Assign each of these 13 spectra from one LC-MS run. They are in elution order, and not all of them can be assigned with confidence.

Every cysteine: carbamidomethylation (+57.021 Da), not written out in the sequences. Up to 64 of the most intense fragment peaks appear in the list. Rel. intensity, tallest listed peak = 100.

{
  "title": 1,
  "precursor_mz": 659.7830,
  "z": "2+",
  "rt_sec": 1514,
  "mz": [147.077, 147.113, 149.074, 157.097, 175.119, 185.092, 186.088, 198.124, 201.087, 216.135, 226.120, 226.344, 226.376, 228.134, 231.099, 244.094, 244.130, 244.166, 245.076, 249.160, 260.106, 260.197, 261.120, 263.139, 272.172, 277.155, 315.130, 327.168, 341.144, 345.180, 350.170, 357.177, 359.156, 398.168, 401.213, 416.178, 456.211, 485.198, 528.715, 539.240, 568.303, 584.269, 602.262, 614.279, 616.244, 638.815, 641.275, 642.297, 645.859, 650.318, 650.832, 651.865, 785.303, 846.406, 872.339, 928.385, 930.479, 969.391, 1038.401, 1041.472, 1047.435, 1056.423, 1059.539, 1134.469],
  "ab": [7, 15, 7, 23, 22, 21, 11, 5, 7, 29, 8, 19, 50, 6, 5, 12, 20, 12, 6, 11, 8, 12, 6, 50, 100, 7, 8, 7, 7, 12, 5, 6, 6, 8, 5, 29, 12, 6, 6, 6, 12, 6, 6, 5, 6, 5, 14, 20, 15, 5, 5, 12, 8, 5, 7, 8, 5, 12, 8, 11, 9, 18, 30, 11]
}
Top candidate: SPSSQETHDSPF [0.99]
Monoisotopic mass: 1317.5473 Da; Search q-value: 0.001; From protein: DEP domain-containing mTOR-interacting protein (DEPTOR, Q8TB45); Organism: Homo sapiens
Ion assignments: 263.139 = y2 +PF; 350.170 = y3 +S; 602.262 = y5 +HD; 1047.435 = y9; 1134.469 = y10 +S; 185.092 = b2 +SP; 359.156 = b4 +SS; 969.391 = b9; 485.198 = b9++; 1056.423 = b10 +S; 528.715 = b10++; 341.144 = b4-H2O; 157.097 = a2; 244.130 = a3

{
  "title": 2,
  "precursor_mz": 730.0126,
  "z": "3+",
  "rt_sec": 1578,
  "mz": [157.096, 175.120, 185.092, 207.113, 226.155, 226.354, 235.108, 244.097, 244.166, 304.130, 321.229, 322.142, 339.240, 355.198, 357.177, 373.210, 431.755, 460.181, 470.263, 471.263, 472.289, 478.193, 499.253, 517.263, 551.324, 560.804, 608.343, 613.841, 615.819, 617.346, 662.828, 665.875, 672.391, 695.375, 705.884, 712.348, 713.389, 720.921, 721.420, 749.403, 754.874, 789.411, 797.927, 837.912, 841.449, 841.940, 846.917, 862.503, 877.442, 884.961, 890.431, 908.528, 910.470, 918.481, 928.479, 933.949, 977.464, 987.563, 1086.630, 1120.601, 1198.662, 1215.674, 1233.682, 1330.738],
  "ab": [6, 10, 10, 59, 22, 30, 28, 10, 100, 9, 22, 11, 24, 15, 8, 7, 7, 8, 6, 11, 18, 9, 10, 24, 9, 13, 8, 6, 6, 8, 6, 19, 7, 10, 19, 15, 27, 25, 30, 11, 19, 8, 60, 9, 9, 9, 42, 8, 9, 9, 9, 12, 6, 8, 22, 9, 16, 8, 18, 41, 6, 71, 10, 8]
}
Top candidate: SFSSSPSPSPTPS[+79.9663]PHRPSIR [0.65]; else SFSSSPSPSPT[+79.9663]PSPHRPSIR [0.30]
The site of the modification is ambiguous.
From protein: Zinc finger CCCH domain-containing protein 18 (ZC3H18, Q86VM9); Organism: Homo sapiens
Ion assignments (first sequence): 175.120 = y1 +R; 472.289 = y4 +PSI; 862.503 = y7 +PHR; 431.755 = y7++; 662.828 = y11++; 754.874 = y13++ +PS; 846.917 = y15++ +PS; 890.431 = y16++ +S; 933.949 = y17++ +S; 977.464 = y18++ +S; 235.108 = b2 +SF; 322.142 = b3 +S; 613.841 = y11-H3PO4++; 705.884 = y13-H3PO4++; 749.403 = y14-H3PO4++; 797.927 = y15-H3PO4++; 837.912 = y15-H2O++; 841.449 = y16-H3PO4++; 884.961 = y17-H3PO4++; 928.479 = y18-H3PO4++; 304.130 = b3-H2O; 478.193 = b5-H2O; 207.113 = a2

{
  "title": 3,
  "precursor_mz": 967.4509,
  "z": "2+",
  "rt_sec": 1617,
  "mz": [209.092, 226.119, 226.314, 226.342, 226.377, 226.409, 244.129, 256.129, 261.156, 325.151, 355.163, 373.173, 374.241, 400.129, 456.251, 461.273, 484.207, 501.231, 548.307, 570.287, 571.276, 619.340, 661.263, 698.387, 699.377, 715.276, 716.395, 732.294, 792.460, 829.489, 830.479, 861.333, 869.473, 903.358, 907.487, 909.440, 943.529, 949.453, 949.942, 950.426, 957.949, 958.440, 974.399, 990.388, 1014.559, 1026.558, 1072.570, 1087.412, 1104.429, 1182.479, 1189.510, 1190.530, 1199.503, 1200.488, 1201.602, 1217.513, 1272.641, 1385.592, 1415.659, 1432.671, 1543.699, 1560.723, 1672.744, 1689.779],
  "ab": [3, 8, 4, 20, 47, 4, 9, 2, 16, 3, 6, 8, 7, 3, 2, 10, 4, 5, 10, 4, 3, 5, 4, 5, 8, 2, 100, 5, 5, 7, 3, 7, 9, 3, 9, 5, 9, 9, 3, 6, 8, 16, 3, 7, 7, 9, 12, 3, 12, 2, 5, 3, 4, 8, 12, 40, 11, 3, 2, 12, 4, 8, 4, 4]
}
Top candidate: DKEQCAEENIPASSLNK at M+1 [0.99]
Monoisotopic mass: 1931.8895 Da; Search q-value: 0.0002; From protein: Integrator complex subunit 6 (INTS6, Q9UL03); Organism: Homo sapiens
Ion assignments: 261.156 = y2 +NK; 374.241 = y3 +L; 461.273 = y4 +S; 548.307 = y5 +S; 619.340 = y6 +A; 716.395 = y7 +P; 829.489 = y8 +I; 943.529 = y9 +N; 1072.570 = y10 +E; 1201.602 = y11 +E; 1272.641 = y12 +A; 1432.671 = y13 +C; 1560.723 = y14 +Q; 1689.779 = y15 +E; 909.440 = y16++ +K; 244.129 = b2 +DK; 373.173 = b3 +E; 501.231 = b4 +Q; 661.263 = b5 +C; 732.294 = b6 +A; 861.333 = b7 +E; 990.388 = b8 +E; 1104.429 = b9 +N; 1217.513 = b10 +I; 1385.592 = b12 +PA; 1672.744 = b15 +SSL; 698.387 = y7-H2O; 699.377 = y7-NH3; 1415.659 = y13-NH3; 1543.699 = y14-NH3; 226.119 = b2-H2O; 355.163 = b3-H2O; 484.207 = b4-NH3; 715.276 = b6-NH3; 1087.412 = b9-NH3; 1199.503 = b10-H2O; 1200.488 = b10-NH3; 1189.510 = a10; 957.949 = prec-H2O++; 958.440 = prec-NH3++; 256.129 = internal PAS; 570.287 = internal PASSLN

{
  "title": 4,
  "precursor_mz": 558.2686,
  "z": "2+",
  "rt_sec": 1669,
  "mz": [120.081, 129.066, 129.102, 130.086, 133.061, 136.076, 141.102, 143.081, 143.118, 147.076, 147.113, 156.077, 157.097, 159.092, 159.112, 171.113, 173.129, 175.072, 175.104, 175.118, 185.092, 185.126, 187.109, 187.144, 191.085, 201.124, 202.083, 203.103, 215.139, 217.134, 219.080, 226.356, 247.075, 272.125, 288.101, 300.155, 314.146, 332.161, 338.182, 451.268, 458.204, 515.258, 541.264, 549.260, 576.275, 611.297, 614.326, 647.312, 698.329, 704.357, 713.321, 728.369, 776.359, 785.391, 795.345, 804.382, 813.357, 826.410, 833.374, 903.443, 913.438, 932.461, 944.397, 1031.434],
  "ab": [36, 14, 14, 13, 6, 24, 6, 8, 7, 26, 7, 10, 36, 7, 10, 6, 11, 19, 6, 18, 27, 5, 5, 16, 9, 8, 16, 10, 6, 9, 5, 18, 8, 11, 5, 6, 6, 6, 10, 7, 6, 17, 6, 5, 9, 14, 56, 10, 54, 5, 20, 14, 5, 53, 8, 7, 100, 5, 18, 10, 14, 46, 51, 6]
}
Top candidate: TTSLGDSLNAH [0.85]
Monoisotopic mass: 1114.5255 Da; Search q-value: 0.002; From protein: Protein Shroom2 (SHROOM2, Q13796); Organism: Homo sapiens
Ion assignments: 156.077 = y1 +H; 713.321 = y7; 826.410 = y8 +L; 913.438 = y9 +S; 203.103 = b2 +TT; 185.092 = b2-H2O; 272.125 = b3-H2O; 175.104 = a2; 549.260 = prec-H2O++

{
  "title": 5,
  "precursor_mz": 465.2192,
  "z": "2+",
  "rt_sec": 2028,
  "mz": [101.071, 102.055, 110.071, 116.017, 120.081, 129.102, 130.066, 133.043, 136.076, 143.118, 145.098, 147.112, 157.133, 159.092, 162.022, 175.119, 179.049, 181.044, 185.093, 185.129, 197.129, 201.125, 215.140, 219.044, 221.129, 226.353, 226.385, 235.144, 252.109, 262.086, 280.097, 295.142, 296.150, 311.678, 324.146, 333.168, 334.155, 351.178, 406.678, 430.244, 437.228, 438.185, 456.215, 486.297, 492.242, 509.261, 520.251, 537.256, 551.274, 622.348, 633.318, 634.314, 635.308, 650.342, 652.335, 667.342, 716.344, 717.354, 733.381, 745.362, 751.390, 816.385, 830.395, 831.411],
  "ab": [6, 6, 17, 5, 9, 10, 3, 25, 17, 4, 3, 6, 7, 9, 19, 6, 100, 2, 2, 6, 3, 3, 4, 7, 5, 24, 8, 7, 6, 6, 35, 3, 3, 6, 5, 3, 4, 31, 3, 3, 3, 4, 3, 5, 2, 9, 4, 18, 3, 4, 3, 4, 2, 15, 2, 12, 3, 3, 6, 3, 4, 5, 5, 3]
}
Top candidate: VNHWLTC [0.90]
Monoisotopic mass: 928.4225 Da; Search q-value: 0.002; From protein: Unconventional myosin-VI (MYO6, Q9UM54); Organism: Homo sapiens
Ion assignments: 179.049 = y1 +C; 280.097 = y2 +T; 351.178 = b3 +VNH; 537.256 = b4 +W; 650.342 = b5 +L; 751.390 = b6 +T; 262.086 = y2-H2O; 406.678 = y6-H2O++; 333.168 = b3-H2O; 334.155 = b3-NH3; 633.318 = b5-NH3; 733.381 = b6-H2O; 509.261 = a4; 622.348 = a5; 456.215 = prec-H2O++; 197.129 = internal LT-H2O; 215.140 = internal LT; 252.109 = internal NH; 296.150 = internal HW-CO; 324.146 = internal HW; 437.228 = internal HWL; 551.274 = internal NHWL; 110.071 = imm H; 133.043 = imm C(cam); 159.092 = imm W

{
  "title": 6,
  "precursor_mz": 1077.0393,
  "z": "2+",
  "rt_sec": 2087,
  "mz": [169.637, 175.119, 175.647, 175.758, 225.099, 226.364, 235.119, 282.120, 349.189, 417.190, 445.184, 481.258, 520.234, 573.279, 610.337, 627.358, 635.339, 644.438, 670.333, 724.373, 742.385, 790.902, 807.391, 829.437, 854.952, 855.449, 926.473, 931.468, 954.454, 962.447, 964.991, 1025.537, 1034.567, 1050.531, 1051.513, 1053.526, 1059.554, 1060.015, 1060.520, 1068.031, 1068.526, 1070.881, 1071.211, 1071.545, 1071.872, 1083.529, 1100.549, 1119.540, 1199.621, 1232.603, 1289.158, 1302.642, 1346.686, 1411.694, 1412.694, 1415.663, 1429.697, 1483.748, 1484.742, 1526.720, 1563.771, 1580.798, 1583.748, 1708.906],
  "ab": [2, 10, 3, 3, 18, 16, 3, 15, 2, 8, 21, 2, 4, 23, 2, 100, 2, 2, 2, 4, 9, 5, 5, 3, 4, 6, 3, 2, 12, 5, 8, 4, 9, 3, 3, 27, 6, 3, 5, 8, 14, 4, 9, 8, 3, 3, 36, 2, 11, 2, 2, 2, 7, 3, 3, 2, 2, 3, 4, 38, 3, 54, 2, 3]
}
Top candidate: SHGYKPHFVPNFN[+0.9840]GPNAIR [0.99]
Monoisotopic mass: 2152.0603 Da; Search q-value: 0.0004; From protein: Protein FAM83B (FAM83B, Q5T0W9); Organism: Homo sapiens
Ion assignments: 175.119 = y1 +R; 627.358 = y6; 742.385 = y7 +N[+0.9840]; 1100.549 = y10 +PNF; 1199.621 = y11 +V; 1346.686 = y12 +F; 1483.748 = y13 +H; 1580.798 = y14 +P; 790.902 = y14++; 1708.906 = y15 +K; 854.952 = y15++; 964.991 = y17++ +GY; 225.099 = b2 +SH; 282.120 = b3 +G; 445.184 = b4 +Y; 573.279 = b5 +K; 670.333 = b6 +P; 807.391 = b7 +H; 954.454 = b8 +F; 1053.526 = b9 +V; 1411.694 = b12 +PNF; 1526.720 = b13 +N[+0.9840]; 1583.748 = b14 +G; 610.337 = y6-NH3; 1083.529 = y10-NH3; 1563.771 = y14-NH3; 417.190 = a4; 1025.537 = a9; 1068.031 = prec-H2O++; 1068.526 = prec-NH3++; 235.119 = internal PH; 349.189 = internal GYK; 481.258 = internal PHFV; 855.449 = y15++ isotope; 1412.694 = b12 isotope; 1484.742 = y13 isotope

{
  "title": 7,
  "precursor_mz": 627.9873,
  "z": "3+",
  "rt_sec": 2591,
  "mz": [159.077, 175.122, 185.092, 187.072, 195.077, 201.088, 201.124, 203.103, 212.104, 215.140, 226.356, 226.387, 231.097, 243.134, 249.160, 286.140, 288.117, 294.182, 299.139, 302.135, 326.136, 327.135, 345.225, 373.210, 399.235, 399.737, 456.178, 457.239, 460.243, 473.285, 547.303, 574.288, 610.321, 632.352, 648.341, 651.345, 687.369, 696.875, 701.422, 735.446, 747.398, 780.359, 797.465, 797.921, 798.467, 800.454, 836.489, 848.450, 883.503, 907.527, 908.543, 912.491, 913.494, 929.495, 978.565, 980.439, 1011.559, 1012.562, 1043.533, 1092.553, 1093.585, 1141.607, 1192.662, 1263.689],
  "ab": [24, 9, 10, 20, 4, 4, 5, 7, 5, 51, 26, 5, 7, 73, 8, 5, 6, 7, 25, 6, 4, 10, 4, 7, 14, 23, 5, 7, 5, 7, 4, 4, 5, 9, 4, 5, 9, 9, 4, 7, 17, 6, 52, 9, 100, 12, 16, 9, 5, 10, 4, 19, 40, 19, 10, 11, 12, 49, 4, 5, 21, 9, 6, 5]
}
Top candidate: GETTTEAVDAATAEK[+14.0157]VFK [0.50]; else GETTTEAVDAATAE[+14.0157]KVFK [0.35]
The site of the modification is ambiguous.
From protein: Immunoglobulin G-binding protein G (spg, P06654); Organism: Streptococcus sp.
Ion assignments (first sequence): 294.182 = y2 +FK; 735.446 = y6; 836.489 = y7 +T; 907.527 = y8 +A; 978.565 = y9 +A; 1093.585 = y10 +D; 547.303 = y10++; 1192.662 = y11 +V; 1263.689 = y12 +A; 632.352 = y12++; 696.875 = y13++ +E; 747.398 = y14++ +T; 797.921 = y15++ +T; 848.450 = y16++ +T; 187.072 = b2 +GE; 288.117 = b3 +T; 159.077 = a2; 286.140 = internal AVD; 302.135 = internal TEA

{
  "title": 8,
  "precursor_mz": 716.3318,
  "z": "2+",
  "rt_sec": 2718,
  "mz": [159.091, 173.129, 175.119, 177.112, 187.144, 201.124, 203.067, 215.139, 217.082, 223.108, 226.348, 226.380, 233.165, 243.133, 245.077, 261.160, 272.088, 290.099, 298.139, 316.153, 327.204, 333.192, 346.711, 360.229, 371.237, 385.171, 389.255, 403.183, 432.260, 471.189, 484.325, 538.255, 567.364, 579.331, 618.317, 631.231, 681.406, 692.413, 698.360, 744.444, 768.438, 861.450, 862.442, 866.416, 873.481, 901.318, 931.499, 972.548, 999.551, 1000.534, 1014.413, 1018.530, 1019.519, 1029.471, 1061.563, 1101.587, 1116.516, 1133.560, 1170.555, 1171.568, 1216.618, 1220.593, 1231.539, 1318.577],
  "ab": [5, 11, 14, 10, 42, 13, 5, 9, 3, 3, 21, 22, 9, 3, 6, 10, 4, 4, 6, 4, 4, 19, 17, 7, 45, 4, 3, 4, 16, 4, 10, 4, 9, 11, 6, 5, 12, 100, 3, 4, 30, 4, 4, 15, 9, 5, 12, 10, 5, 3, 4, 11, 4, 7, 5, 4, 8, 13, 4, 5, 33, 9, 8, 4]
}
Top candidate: LSDSYSNT[+79.9663]LPVR [0.95]
Monoisotopic mass: 1430.6443 Da; From protein: BAR/IMD domain-containing adapter protein 2 (BAIAP2, Q9UQB8); Organism: Homo sapiens
Ion assignments: 175.119 = y1 +R; 371.237 = y3 +PV; 484.325 = y4 +L; 866.416 = y7 +SNT[+79.9663]; 1029.471 = y8 +Y; 1116.516 = y9 +S; 1231.539 = y10 +D; 1318.577 = y11 +S; 201.124 = b2 +LS; 316.153 = b3 +D; 403.183 = b4 +S; 567.364 = y5-H3PO4; 681.406 = y6-H3PO4; 768.438 = y7-H3PO4; 931.499 = y8-H3PO4; 1018.530 = y9-H3PO4; 1133.560 = y10-H3PO4; 1220.593 = y11-H3PO4; 298.139 = b3-H2O; 385.171 = b4-H2O; 173.129 = a2; 272.088 = internal SDS-H2O; 290.099 = internal SDS

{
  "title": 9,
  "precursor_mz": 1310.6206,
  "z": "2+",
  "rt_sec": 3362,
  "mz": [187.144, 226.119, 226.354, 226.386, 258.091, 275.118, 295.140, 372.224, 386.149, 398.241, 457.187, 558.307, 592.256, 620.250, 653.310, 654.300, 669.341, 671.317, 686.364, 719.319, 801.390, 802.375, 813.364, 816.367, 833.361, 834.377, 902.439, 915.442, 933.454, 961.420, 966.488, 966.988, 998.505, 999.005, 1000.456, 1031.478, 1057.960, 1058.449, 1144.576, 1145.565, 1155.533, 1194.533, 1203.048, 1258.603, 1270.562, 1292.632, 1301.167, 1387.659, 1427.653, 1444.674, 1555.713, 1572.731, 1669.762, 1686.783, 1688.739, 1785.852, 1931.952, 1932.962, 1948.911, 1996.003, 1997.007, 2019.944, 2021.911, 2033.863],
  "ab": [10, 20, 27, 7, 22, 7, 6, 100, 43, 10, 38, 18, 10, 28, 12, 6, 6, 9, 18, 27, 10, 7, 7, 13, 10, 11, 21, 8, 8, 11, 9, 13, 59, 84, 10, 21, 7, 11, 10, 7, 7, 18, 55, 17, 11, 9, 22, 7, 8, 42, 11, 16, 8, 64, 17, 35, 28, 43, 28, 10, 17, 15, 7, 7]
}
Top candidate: TLPCQAYVNQGENLETDQWPQK at M+1 [0.99]
Monoisotopic mass: 2618.2071 Da; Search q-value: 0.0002; From protein: Prostate tumor-overexpressed gene 1 protein (PTOV1, Q86YD1); Organism: Homo sapiens
Ion assignments: 372.224 = y3 +PQK; 558.307 = y4 +W; 686.364 = y5 +Q; 801.390 = y6 +D; 902.439 = y7 +T; 1031.478 = y8 +E; 1144.576 = y9 +L; 1258.603 = y10 +N; 1387.659 = y11 +E; 1444.674 = y12 +G; 1572.731 = y13 +Q; 1686.783 = y14 +N; 1785.852 = y15 +V; 1948.911 = y16 +Y; 2019.944 = y17 +A; 1203.048 = y20++ +PCQ; 671.317 = b6; 834.377 = b7 +Y; 933.454 = b8 +V; 669.341 = y5-NH3; 1427.653 = y12-NH3; 1555.713 = y13-NH3; 1669.762 = y14-NH3; 1194.533 = y20-NH3++; 653.310 = b6-H2O; 654.300 = b6-NH3; 816.367 = b7-H2O; 915.442 = b8-H2O; 187.144 = a2; 226.119 = internal PQ; 258.091 = internal PC; 386.149 = internal PCQ; 457.187 = internal PCQA; 620.250 = internal PCQAY; 719.319 = internal PCQAYV

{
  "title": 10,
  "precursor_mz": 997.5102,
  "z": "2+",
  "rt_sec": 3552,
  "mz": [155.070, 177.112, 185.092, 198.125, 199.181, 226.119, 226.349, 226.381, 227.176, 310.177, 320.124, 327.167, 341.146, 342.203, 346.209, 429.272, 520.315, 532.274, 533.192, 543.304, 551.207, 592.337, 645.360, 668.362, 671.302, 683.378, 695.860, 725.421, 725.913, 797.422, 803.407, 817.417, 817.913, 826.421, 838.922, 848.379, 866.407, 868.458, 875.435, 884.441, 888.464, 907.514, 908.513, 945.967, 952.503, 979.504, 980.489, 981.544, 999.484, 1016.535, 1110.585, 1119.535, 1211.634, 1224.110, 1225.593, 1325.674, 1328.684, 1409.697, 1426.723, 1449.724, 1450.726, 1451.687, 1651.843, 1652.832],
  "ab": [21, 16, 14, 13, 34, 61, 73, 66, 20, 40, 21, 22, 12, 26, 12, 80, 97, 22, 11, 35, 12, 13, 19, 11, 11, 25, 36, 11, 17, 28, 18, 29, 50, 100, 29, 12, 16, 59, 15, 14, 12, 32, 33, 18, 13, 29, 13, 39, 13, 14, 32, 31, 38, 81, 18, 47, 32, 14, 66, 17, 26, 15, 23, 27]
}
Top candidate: LLDPQTNTEIANYPIYK at M+1 [0.85]
Monoisotopic mass: 1992.0204 Da; From protein: Rab GTPase-activating protein 1 (RABGAP1, Q9Y3P9); Organism: Homo sapiens
Ion assignments: 310.177 = y2 +YK; 520.315 = y4 +PI; 683.378 = y5 +Y; 797.422 = y6 +N; 868.458 = y7 +A; 981.544 = y8 +I; 1110.585 = y9 +E; 1211.634 = y10 +T; 1325.674 = y11 +N; 1426.723 = y12 +T; 1651.843 = y14 +PQ; 826.421 = y14++; 227.176 = b2 +LL; 342.203 = b3 +D; 668.362 = b6 +PQT; 1409.697 = y12-NH3; 817.417 = y14-H2O++; 817.913 = y14-NH3++; 199.181 = a2; 198.125 = internal PQ-CO; 226.119 = internal PQ; 327.167 = internal PQT; 341.146 = internal DPQ; 671.302 = internal PQTNTE

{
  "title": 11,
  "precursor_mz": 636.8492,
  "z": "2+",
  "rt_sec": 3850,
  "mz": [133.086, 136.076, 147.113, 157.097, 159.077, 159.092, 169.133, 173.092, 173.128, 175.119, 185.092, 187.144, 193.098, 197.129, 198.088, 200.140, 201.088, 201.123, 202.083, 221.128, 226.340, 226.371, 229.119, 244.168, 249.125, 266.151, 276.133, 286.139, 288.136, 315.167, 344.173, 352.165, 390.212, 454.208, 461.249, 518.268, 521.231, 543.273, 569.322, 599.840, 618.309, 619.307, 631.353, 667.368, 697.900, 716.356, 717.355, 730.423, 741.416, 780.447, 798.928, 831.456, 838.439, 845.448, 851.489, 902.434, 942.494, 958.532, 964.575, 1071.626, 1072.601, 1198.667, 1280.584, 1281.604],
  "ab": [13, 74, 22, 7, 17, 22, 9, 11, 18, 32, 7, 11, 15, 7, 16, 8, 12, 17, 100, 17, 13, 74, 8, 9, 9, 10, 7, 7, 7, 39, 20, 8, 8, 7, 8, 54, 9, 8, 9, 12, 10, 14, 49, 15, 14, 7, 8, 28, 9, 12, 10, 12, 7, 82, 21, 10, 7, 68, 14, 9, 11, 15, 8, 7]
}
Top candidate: SNILDVLGASQR [0.99]
Monoisotopic mass: 1271.6834 Da; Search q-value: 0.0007; From protein: Rho guanine nucleotide exchange factor 16 (ARHGEF16, Q5VV41); Organism: Homo sapiens
Ion assignments: 175.119 = y1 +R; 390.212 = y3 +SQ; 461.249 = y4 +A; 518.268 = y5 +G; 631.353 = y6 +L; 730.423 = y7 +V; 845.448 = y8 +D; 958.532 = y9 +L; 1071.626 = y10 +I; 202.083 = b2 +SN; 315.167 = b3 +I; 543.273 = b5 +LD; 159.077 = internal AS; 201.123 = internal LD-CO; 229.119 = internal LD

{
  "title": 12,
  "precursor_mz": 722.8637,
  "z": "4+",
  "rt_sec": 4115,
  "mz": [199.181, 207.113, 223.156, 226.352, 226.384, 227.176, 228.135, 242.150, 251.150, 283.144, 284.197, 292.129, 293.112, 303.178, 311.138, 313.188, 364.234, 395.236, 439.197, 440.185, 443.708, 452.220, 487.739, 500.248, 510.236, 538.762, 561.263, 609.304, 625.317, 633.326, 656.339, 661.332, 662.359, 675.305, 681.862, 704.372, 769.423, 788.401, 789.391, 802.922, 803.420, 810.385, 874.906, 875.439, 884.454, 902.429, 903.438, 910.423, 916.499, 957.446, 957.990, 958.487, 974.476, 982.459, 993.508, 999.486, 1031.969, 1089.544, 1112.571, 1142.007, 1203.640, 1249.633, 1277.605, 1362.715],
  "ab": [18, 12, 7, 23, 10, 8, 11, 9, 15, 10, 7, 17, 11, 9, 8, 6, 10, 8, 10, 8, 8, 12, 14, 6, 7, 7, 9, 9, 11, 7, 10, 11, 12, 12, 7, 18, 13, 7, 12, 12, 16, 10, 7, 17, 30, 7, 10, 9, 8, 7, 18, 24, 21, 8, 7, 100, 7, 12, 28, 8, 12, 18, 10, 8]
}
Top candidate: FNK[+14.0157]EQQNAFYEILHLPNLNEEQR [0.50]; else FNKE[+14.0157]QQNAFYEILHLPNLNEEQR [0.35]
The site of the modification is ambiguous.
From protein: Immunoglobulin G-binding protein A (spa, P38507); Organism: Staphylococcus aureus
Ion assignments (first sequence): 303.178 = y2 +QR; 561.263 = y4 +EE; 675.305 = y5 +N; 902.429 = y7 +NL; 999.486 = y8 +P; 500.248 = y8++; 1112.571 = y9 +L; 1249.633 = y10 +H; 625.317 = y10++; 1362.715 = y11 +L; 681.862 = y11++; 802.922 = y13++ +EI; 884.454 = y14++ +Y; 957.990 = y15++ +F; 993.508 = y16++ +A; 661.332 = b5; 789.391 = b6 +Q; 903.438 = b7 +N; 452.220 = b7++; 974.476 = b8 +A; 487.739 = b8++; 982.459 = y8-NH3; 443.708 = b7-NH3++; 957.446 = b8-NH3; 875.439 = a7; 199.181 = internal IL-CO; 223.156 = internal LH-CO; 227.176 = internal IL; 228.135 = internal NL; 251.150 = internal LH; 283.144 = internal FY-CO; 293.112 = internal YE; 311.138 = internal FY; 364.234 = internal ILH; 440.185 = internal FYE; 803.420 = y13++ isotope; 958.487 = y15++ isotope

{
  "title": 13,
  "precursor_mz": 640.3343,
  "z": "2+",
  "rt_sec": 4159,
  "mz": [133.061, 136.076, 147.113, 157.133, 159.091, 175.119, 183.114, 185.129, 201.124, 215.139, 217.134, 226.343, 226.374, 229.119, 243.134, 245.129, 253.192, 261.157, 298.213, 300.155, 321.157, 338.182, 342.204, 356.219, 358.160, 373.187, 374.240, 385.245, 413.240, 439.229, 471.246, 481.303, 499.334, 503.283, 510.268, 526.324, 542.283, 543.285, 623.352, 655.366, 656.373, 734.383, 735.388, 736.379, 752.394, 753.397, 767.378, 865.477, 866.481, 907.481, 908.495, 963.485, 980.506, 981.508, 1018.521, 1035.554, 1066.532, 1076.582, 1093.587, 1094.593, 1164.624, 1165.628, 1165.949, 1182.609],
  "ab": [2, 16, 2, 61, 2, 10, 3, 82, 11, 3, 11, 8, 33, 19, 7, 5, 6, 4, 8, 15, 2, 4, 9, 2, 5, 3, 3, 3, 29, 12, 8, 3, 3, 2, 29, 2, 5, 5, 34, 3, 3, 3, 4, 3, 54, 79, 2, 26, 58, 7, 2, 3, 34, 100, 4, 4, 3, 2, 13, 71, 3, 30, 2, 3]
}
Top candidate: PFQGAYLEINK [0.60]
Ion assignments: 147.113 = y1 +K; 261.157 = y2 +N; 374.240 = y3 +I; 503.283 = y4 +E; 907.481 = y8; 1035.554 = y9 +Q; 1182.609 = y10 +F; 245.129 = b2 +PF; 373.187 = b3 +Q; 1018.521 = y9-NH3; 217.134 = a2; 136.076 = imm Y

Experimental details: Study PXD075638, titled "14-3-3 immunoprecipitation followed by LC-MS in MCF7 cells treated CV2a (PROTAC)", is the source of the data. The sample derives from Homo sapiens. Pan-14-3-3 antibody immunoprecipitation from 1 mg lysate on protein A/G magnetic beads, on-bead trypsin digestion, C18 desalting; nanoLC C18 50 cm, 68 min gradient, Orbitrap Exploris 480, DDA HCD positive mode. The sample: strain: MCF7; material: cells; extract: pan-14-3-3 immunoprecipitation. Enzymatic digestion was performed using trypsin. Spectra were acquired by HCD fragmentation; the instrument was Orbitrap Exploris 480.